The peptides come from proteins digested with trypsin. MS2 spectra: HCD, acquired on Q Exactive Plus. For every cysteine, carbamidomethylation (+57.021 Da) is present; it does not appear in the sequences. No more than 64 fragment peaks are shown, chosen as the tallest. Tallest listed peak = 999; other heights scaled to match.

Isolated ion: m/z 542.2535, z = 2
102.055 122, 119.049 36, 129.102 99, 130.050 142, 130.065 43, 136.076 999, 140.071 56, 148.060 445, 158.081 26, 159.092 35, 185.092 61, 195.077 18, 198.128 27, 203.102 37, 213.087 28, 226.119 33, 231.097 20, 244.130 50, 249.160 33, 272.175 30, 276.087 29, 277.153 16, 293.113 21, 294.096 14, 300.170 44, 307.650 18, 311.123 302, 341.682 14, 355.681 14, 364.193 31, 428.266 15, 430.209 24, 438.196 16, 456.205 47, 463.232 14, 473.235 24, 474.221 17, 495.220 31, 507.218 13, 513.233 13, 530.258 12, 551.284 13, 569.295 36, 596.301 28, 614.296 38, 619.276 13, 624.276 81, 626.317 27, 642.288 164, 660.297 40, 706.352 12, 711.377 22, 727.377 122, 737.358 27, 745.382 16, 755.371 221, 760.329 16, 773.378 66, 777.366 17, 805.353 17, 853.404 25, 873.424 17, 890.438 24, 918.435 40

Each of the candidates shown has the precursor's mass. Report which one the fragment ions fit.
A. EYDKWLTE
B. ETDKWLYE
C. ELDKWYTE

(B)
Matches among the b and y ions: 2 for A, 7 for B and 1 for C.

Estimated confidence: 99%
Fragment assignments: a1 at 102.055, y1-H2O at 130.050, immonium Y at 136.076, y1 at 148.060, immonium W at 159.092, a2 at 203.102, b2-H2O at 213.087, b2 at 231.097, internal-DK at 244.130, internal-LY-CO at 249.160, internal-WL-CO at 272.175, internal-LY at 277.153, y2-H2O at 293.113, internal-WL at 300.170, y2 at 311.123, internal-KWL at 428.266, internal-DKW at 430.209, b4-H2O at 456.205, internal-WLY at 463.232, b4 at 474.221, b5-H2O at 642.288, b5 at 660.297, a6 at 745.382, b6-H2O at 755.371, b6 at 773.378, y6 at 853.404, b7-H2O at 918.435